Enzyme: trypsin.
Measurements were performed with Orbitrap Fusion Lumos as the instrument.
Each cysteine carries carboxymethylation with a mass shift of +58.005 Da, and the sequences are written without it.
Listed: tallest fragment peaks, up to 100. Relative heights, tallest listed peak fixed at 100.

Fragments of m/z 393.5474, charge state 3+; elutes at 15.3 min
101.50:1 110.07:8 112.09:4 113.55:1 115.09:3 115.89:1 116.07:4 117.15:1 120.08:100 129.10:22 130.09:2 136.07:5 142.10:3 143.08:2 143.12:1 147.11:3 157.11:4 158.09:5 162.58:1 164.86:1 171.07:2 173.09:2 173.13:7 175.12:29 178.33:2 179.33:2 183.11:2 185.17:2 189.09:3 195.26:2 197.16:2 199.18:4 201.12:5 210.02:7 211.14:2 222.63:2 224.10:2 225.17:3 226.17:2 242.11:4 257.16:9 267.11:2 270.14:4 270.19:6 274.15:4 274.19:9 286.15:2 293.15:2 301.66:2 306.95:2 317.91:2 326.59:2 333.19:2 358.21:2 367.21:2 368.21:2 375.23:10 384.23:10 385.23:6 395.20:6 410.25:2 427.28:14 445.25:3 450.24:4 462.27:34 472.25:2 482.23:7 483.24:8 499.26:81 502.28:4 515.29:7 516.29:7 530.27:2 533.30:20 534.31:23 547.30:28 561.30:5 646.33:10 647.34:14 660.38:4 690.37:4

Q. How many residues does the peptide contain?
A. The peptide is 10 residues long.

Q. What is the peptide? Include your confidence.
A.
1. RLNDFASTVR (prob. 99%)

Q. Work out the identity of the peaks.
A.
112.09  immonium R-NH3
120.08  immonium F
157.11  y1-H2O+
158.09  y1-NH3+
171.07  ST-H2O internal
173.13  TV-CO internal
175.12  y1+
183.11  TV-H2O internal
189.09  ST internal
201.12  TV internal
222.63  y4-H2O++
257.16  y2-NH3+
270.19  b2+
274.19  y2+
358.21  y3-NH3+
367.21  b3-NH3+
375.23  y3+
384.23  b3+
462.27  y4+
482.23  b4-NH3+
499.26  b4+
515.29  y5-H2O+
533.30  y5+
646.33  b5+

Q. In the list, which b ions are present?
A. b2, b3, b4 and b5.

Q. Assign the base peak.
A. The signal at m/z 120.08 corresponds to immonium F, namely the immonium ion of phenylalanine.

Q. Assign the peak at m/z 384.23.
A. m/z 384.23 represents b3+, namely the first 3 residues (RLN), charge 1+.